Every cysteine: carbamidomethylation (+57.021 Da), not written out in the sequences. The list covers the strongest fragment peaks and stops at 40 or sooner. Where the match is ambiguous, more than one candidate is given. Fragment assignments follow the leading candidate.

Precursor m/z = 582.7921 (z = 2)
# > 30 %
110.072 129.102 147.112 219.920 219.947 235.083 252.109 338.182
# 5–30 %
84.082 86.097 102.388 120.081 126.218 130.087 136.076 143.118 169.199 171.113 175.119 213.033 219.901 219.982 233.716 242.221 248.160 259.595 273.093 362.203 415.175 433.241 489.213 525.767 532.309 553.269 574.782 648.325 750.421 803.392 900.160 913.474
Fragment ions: b2 = 252.109; b2-NH3 = 235.083; y1 = 147.112; imm. H = 110.072; y1-H2O = 129.102; imm. K-NH3 = 84.082; internal AV-CO = 143.118; imm. Y = 136.076; y8 = 913.474; y2 = 248.160; y1-NH3 = 130.087; y7 = 750.421; y3 = 362.203; b3 = 415.175; y5 = 532.309; b7 = 803.392; internal AV = 171.113; y9^2+ = 525.767; y4 = 433.241; imm. F = 120.081
Putative IDs:
#1 NHYFAVANTK (99%)
Precursor mass error: -2.3 ppm | Intensity explained: 61% | Backbone bonds with an ion: 8 of 9 | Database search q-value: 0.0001 | From protein: LD32918p (udt, Q9VCI4)

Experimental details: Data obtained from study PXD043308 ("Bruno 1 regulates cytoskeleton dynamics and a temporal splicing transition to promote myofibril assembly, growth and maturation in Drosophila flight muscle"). Origin (species): Drosophila melanogaster. Proteins were subjected to digestion with trypsin. The measurements used Q Exactive HF as the mass spectrometer and HCD for fragmentation.